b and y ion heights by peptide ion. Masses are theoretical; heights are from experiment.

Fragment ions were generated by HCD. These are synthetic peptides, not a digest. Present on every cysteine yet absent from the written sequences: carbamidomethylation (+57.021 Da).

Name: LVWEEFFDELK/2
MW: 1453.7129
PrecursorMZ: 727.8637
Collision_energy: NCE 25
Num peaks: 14
147.113 12 y1
213.160 64 b2
260.197 8 y2
399.239 11 b3
504.266 12 y4
528.282 12 b4
621.787 100 y9^2
651.335 19 y5
657.324 9 b5
798.403 30 y6
927.446 55 y7
1056.488 42 y8
1242.568 94 y9
1341.636 9 y10

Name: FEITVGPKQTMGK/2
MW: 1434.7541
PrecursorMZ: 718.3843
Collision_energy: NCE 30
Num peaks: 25
147.113 11 y1
204.134 24 y2
277.118 92 b2
335.175 9 y3
390.202 14 b3
423.729 7 y8^2
436.222 9 y4
491.250 18 b4
523.787 28 y10^2
564.281 7 y5
580.329 59 y11^2
590.318 3 b5
644.850 15 y12^2
647.340 2 b6
692.376 3 y6
789.429 31 y7
846.450 100 y8
945.519 36 y9
1000.546 3 b9
1046.566 48 y10
1101.594 6 b10
1159.650 18 y11
1232.634 7 b11
1288.693 2 y12
1289.656 4 b12

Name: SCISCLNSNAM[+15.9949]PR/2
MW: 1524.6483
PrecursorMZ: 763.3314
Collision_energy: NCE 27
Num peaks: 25
175.119 2 y1
248.070 100 b2
272.172 44 y2
361.154 34 b3
419.207 15 y3
448.186 17 b4
490.244 11 y4
539.742 5 y9^2
583.258 4 y10^2
604.287 14 y5
608.217 6 b5
639.800 8 y11^2
691.319 28 y6
719.815 2 y12^2
721.301 5 b6
805.362 56 y7
835.344 3 b7
918.446 31 y8
922.376 2 b8
1036.419 1 b9
1078.477 32 y9
1107.456 4 b10
1165.509 77 y10
1254.491 2 b11
1278.593 21 y11

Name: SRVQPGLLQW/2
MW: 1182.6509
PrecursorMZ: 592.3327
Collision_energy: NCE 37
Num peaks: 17
205.097 31 y1
244.140 8 b2
284.664 2 b5^2
313.174 14 b6^2
333.156 9 y2
343.209 8 b3
369.716 16 b7^2
426.259 4 b8^2
446.240 1 y3
471.267 51 b4
490.288 1 b9^2
568.320 1 b5
625.342 45 b6
713.398 6 y6
738.426 100 b7
851.510 45 b8
979.568 35 b9

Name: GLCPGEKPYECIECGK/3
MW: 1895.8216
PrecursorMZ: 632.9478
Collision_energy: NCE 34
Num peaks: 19
147.113 18 y1
171.113 22 b2
204.134 15 y2
331.143 25 b3
364.165 40 y3
493.208 29 y4
578.244 9 y9^2
606.292 17 y5
642.292 16 y10^2
735.324 19 y12^2
766.322 23 y6
783.850 78 y13^2
863.865 9 y14^2
895.365 16 y7
920.407 3 y15^2
1058.428 11 y8
1155.481 100 y9
1283.576 7 y10
1469.640 3 y12

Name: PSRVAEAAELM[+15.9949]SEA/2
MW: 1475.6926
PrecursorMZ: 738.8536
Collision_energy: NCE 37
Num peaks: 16
185.092 2 b2
306.130 4 y3
341.193 6 b3
356.193 7 b7^2
391.711 12 b8^2
440.262 3 b4
453.165 2 y4
456.233 28 b9^2
511.299 7 b5
512.775 7 b10^2
640.341 19 b6
711.378 15 b7
782.416 27 b8
911.458 100 b9
1024.542 28 b10
1171.578 4 b11

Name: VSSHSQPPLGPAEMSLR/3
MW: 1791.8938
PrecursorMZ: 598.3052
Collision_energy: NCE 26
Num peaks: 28
175.119 5 y1
187.108 1 b2
288.203 1 y2
313.648 5 b6^2
362.175 44 b7^2
375.235 13 y3
402.208 100 y7^2
410.701 34 b8^2
411.199 21 b4
430.718 47 y8^2
467.243 17 b9^2
495.754 18 b10^2
498.231 2 b5
506.276 24 y4
535.787 10 y10^2
544.280 4 b11^2
584.313 59 y11^2
626.289 65 b6
635.318 34 y5
644.320 4 b13^2
706.355 27 y6
723.342 18 b7
803.408 63 y7
860.429 76 y8
933.479 25 b9
973.514 15 y9
990.500 34 b10
1070.566 10 y10

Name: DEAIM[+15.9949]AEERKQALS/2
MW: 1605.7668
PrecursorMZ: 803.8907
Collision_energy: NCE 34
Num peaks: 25
219.134 3 y2
245.077 79 b2
316.114 100 b3
418.230 1 y4
429.198 14 b4
516.278 1 y9^2
546.325 2 y5
576.233 2 b5
589.795 8 y10^2
646.337 5 y11^2
647.271 1 b6
659.309 6 b11^2
681.856 6 y12^2
694.827 6 b12^2
702.426 9 y6
746.377 3 y13^2
751.369 3 b13^2
831.468 13 y7
960.511 15 y8
1031.548 28 y9
1061.457 1 b9
1178.583 14 y10
1189.552 3 b10
1291.667 2 y11
1362.705 1 y12

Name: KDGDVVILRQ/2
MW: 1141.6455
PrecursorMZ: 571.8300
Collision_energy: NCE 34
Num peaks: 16
147.076 10 y1
244.129 24 b2
301.151 7 b3
303.178 13 y2
416.178 26 b4
416.262 24 y3
498.795 18 b9^2
515.246 14 b5
529.346 48 y4
614.314 10 b6
628.414 72 y5
727.482 55 y6
840.483 3 b8
842.509 12 y7
899.531 67 y8
1014.558 100 y9

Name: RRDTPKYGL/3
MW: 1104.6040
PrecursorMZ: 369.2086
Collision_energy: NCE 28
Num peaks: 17
132.102 48 y1
157.108 7 b2^2
189.123 36 y2
214.622 74 b3^2
265.146 14 b4^2
289.171 3 y5^2
313.210 4 b2
352.187 7 y3
377.720 100 b6^2
428.236 18 b3
459.251 20 b7^2
475.259 5 y8^2
480.282 3 y4
487.762 50 b8^2
577.334 11 y5
626.337 6 b5
678.382 14 y6

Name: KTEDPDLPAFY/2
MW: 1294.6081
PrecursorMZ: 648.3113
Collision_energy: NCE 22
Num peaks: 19
182.081 35 y1
329.150 60 y2
359.193 1 b3
400.187 3 y3
400.195 3 b7^2
448.722 17 b8^2
474.219 10 b4
484.240 21 b9^2
497.239 54 y4
557.774 33 b10^2
571.272 1 b5
610.324 2 y5
686.299 4 b6
799.383 69 b7
822.403 5 y7
896.436 2 b8
937.430 1 y8
967.473 100 b9
1114.542 37 b10

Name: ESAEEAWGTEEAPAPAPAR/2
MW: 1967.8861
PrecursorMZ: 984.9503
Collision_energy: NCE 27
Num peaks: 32
175.119 4 y1
217.082 1 b2
288.119 5 b3
343.209 19 y3
414.246 2 y4
417.162 9 b4
511.299 26 y5
546.204 8 b5
582.336 4 y6
617.241 21 b6
676.833 1 y13^2
679.389 59 y7
712.352 1 y14^2
750.426 23 y8
776.873 1 y15^2
803.321 15 b7
860.342 5 b8
876.913 1 y17^2
879.468 16 y9
961.390 5 b9
1008.511 19 y10
1090.432 3 b10
1109.559 20 y11
1166.580 100 y12
1219.475 5 b11
1290.512 7 b12
1352.659 54 y13
1423.696 23 y14
1458.602 2 b14
1552.739 9 y15
1626.692 2 b16
1681.782 1 y16

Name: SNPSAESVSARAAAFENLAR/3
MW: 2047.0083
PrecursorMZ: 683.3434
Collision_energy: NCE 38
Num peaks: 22
175.119 37 y1
202.082 20 b2
246.156 4 y2
299.135 4 b3
359.240 2 y3
386.167 2 b4
473.283 18 y4
559.807 2 y10^2
595.325 4 y11^2
602.326 5 y5
638.841 18 y12^2
688.376 14 y13^2
731.892 54 y14^2
749.394 7 y6
796.413 38 y15^2
820.431 8 y7
831.932 57 y16^2
875.448 100 y17^2
891.468 9 y8
923.974 68 y18^2
962.505 13 y9
1189.644 1 y11

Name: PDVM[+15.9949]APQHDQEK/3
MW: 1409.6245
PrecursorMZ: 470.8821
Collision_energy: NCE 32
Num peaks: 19
147.113 53 y1
213.087 86 b2
276.155 12 y2
312.155 26 b3
328.654 19 y5^2
404.214 22 y3
441.209 63 y7^2
459.191 29 b4
504.216 18 b9^2
519.241 57 y4
530.228 42 b5
550.245 47 y9^2
599.780 22 y10^2
632.767 11 b11^2
656.300 65 y5
657.293 92 y11^2
784.358 15 y6
881.411 100 y7
952.448 44 y8